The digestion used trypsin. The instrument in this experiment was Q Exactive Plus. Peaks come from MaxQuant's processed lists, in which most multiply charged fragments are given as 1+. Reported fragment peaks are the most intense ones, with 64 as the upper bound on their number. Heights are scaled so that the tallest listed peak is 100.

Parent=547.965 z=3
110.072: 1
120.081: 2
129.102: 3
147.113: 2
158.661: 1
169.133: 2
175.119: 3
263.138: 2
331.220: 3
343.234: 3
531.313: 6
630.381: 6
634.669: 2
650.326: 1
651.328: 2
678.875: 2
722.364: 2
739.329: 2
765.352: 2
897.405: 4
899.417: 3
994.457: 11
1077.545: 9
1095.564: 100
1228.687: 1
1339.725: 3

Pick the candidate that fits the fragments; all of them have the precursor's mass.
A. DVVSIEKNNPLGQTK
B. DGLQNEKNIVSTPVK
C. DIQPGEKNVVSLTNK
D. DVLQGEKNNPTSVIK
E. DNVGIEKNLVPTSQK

Answer: B
How many b and y ions does each candidate match? 1 for A, 8 for B, 1 for C, 2 for D and 1 for E.

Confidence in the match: 99%
Ion assignments: {"y1": 147.113, "y3": 343.234, "y5": 531.313, "y6": 630.381, "y11": 1228.687, "y12²⁺": 678.875, "b8": 899.417, "b12²⁺": 650.326, "y1-H2O": 129.102, "y12-NH3": 1339.725}